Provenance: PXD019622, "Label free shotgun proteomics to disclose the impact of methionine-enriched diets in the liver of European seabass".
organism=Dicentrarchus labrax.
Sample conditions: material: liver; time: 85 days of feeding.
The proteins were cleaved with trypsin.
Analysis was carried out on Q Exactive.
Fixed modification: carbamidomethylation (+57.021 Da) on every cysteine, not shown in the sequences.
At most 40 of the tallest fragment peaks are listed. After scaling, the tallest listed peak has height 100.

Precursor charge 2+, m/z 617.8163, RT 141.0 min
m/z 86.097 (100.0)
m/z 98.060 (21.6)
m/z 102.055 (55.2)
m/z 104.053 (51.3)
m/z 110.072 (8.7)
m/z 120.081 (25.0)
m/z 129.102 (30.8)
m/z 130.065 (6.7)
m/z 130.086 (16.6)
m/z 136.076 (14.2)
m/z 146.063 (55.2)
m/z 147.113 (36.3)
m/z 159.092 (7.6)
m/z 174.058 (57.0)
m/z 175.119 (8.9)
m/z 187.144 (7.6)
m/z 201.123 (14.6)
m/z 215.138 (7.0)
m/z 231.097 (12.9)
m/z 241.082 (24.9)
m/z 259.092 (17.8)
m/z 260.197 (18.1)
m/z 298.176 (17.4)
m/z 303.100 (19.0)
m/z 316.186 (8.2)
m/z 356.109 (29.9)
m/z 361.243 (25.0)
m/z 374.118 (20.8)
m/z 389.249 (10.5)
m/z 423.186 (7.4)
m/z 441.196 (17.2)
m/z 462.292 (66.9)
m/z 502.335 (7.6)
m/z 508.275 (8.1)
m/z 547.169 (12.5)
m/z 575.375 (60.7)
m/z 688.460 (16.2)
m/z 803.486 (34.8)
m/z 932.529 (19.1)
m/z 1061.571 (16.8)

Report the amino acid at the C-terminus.
Lysine, i.e. K.

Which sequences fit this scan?
* [+42.0106]-MEEDILTTLK: 0.99

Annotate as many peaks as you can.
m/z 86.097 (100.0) imm. L/I
m/z 98.060 (21.6) unassigned
m/z 102.055 (55.2) imm. E
m/z 104.053 (51.3) imm. M
m/z 110.072 (8.7) unassigned
m/z 120.081 (25.0) unassigned
m/z 129.102 (30.8) y1-H2O
m/z 130.065 (6.7) unassigned
m/z 130.086 (16.6) y1-NH3
m/z 136.076 (14.2) unassigned
m/z 146.063 (55.2) a1
m/z 147.113 (36.3) y1
m/z 159.092 (7.6) unassigned
m/z 174.058 (57.0) b1
m/z 175.119 (8.9) unassigned
m/z 187.144 (7.6) int. LT-CO
m/z 201.123 (14.6) unassigned
m/z 215.138 (7.0) int. LT
m/z 231.097 (12.9) int. EE-CO
m/z 241.082 (24.9) int. EE-H2O
m/z 259.092 (17.8) int. EE
m/z 260.197 (18.1) y2
m/z 298.176 (17.4) int. LTT-H2O
m/z 303.100 (19.0) b2
m/z 316.186 (8.2) int. LTT
m/z 356.109 (29.9) int. EED-H2O
m/z 361.243 (25.0) y3
m/z 374.118 (20.8) int. EED
m/z 389.249 (10.5) unassigned
m/z 423.186 (7.4) unassigned
m/z 441.196 (17.2) unassigned
m/z 462.292 (66.9) y4
m/z 502.335 (7.6) unassigned
m/z 508.275 (8.1) unassigned
m/z 547.169 (12.5) b4
m/z 575.375 (60.7) y5
m/z 688.460 (16.2) y6
m/z 803.486 (34.8) y7
m/z 932.529 (19.1) y8
m/z 1061.571 (16.8) y9

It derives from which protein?
RAB18A, member RAS oncogene family (A0A8P4KTQ3), residues 1 to 10 (other genes whose proteins hold it: 4).